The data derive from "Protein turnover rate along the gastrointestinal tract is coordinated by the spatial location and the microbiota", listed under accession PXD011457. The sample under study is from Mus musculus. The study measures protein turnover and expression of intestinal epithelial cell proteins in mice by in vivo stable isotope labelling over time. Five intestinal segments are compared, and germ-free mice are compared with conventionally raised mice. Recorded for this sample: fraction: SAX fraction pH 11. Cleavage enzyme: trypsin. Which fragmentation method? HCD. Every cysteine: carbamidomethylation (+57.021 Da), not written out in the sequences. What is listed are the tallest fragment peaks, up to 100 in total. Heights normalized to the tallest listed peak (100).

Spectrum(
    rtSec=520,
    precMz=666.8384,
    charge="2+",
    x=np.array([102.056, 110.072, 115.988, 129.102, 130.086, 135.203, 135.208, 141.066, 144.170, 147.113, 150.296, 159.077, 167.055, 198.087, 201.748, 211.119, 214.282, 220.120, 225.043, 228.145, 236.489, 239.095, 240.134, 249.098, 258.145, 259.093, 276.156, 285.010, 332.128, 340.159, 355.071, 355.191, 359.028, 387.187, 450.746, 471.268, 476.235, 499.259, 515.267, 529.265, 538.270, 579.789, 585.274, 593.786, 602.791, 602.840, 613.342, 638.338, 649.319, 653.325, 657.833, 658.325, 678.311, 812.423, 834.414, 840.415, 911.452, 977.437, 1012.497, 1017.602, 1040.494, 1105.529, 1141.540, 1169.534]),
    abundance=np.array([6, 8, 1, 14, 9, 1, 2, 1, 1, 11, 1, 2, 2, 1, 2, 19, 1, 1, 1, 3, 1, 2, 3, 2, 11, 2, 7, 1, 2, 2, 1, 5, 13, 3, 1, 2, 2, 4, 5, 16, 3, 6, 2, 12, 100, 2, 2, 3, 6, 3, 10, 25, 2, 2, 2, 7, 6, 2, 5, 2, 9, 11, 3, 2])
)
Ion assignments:
658.33	p-NH3^2
211.12	b2-NH3
529.27	b10^2
129.10	y1-H2O
593.79	b11^2
258.15	y2-H2O
1105.53	y10
147.11	y1
657.83	p-H2O^2
1040.49	b10-NH3
130.09	y1-NH3
840.42	b8-NH3
276.16	y2
911.45	b9-NH3
102.06	Imm-E
355.19	b7-NH3^2
499.26	b5
228.15	b2
638.34	b6-NH3
387.19	y3-H2O
471.27	a5
1169.53	b11-NH3
259.09	internal EE
476.24	y4
678.31	y6
332.13	internal MAE
585.27	b11-NH3^2
834.41	y7
Proposed peptide: ARAAERAMAEEK, very strong, 99%
Molecular formula: C53H93N19O19S; Calculated monoisotopic mass: 1331.6616 Da; Error: +0.5 ppm; Cleavages seen: 6 of 11; Protein match: Transport and Golgi organization protein 1 homolog (Mia3, Q8BI84); Location: 1632-1643; Organism: Mus musculus; Observed mass: 1331.662 Da; Order not fixed by the main ion series: A1-R2, A3-E5, A7-M8, A9-E10